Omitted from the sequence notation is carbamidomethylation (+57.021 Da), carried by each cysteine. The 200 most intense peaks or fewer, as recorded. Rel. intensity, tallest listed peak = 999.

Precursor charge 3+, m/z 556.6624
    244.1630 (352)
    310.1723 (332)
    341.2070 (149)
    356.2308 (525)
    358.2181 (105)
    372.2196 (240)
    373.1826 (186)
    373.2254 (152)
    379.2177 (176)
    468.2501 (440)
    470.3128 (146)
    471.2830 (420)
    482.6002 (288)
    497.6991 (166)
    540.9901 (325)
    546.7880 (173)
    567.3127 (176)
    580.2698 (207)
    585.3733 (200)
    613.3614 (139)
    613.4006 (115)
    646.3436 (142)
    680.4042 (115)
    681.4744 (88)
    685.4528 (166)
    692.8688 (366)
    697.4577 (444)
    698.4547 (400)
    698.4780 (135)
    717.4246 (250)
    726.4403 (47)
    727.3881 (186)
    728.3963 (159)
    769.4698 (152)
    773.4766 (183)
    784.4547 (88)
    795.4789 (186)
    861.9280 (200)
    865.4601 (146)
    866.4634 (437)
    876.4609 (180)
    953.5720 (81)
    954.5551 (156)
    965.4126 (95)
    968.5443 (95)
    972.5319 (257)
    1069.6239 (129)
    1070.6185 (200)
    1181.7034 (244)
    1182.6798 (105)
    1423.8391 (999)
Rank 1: MLLNKLEELLVQPK
Estimated confidence: good, 90%
Competing matches: none in contention
Chemical formula: C76H134N18O21S
Matched intensity: 26%
Protein: DUF58 domain-containing protein (BKM63_07700, A0A1J7BVN9)
Location: 153-166
Taxon: Flavobacterium johnsoniae
Observed mass: 1666.965 Da
Order not shown by the fragments: M1-L2, N4-E8, P13-K14
Peak annotations: 244.16 y2, 358.22 b3, 372.22 y3, 471.28 y4, 697.46 y6, 698.45 y6 13C, 1423.84 y12

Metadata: The sample was prepared from Flavobacterium johnsoniae. Protease for the digest: trypsin. Acquisition was done on timsTOF Pro.